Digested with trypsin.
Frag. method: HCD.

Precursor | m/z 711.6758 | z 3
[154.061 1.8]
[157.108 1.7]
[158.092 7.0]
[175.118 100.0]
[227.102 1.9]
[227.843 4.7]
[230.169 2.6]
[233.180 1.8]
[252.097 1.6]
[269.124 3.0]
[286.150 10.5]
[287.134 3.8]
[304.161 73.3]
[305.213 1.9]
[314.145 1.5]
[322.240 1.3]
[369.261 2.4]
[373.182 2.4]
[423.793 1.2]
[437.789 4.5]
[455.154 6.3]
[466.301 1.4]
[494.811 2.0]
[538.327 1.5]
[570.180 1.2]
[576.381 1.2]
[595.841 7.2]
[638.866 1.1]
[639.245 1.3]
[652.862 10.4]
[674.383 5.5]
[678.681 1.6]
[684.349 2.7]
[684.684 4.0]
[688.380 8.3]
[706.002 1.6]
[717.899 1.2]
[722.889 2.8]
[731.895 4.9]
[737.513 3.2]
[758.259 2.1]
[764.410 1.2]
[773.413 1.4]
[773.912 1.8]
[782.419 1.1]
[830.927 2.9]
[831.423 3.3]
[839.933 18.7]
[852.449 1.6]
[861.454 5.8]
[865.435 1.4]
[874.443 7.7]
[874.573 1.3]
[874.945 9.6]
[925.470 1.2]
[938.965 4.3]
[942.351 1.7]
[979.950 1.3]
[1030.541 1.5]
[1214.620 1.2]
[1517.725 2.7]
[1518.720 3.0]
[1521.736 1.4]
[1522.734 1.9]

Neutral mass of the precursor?
In daltons, 2132.006, from (m/z − 1.00728) × 3.

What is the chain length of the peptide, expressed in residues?
A total of 14 residues.

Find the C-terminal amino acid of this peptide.
That is arginine (R).

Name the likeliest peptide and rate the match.
- (+304.21)-K(+304.21)HGGSDNASTDC(+47.98)ER (0.90)

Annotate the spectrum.
157.108 is y1-18, 158.092 is y1-17, 175.118 is y1, 286.150 is y2-18, 287.134 is y2-17, 304.161 is y2, 305.213 is whole tag, 369.261 is b1^2, 437.789 is b2^2, 455.154 is y3, 466.301 is b3^2, 494.811 is b4^2, 538.327 is b5^2, 570.180 is y4, 595.841 is b6^2, 652.862 is b7^2, 688.380 is b8^2, 706.002 is p-17^3, 722.889 is b9-18^2, 731.895 is b9^2, 737.513 is b1, 758.259 is y6, 773.413 is b10-18^2, 773.912 is b10-17^2, 782.419 is b10^2, 830.927 is b11-18^2, 831.423 is b11-17^2, 839.933 is b11^2, 874.573 is b2, 979.950 is b13^2

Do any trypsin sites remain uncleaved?
1; cleavage was missed after K1.

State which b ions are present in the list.
b1, b2, b3, b4, b5, b6, b7, b8, b9, b10, b11 and b13.

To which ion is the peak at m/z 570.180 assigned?
m/z 570.180: y4, the last 4 residues (DCER), charge 1+.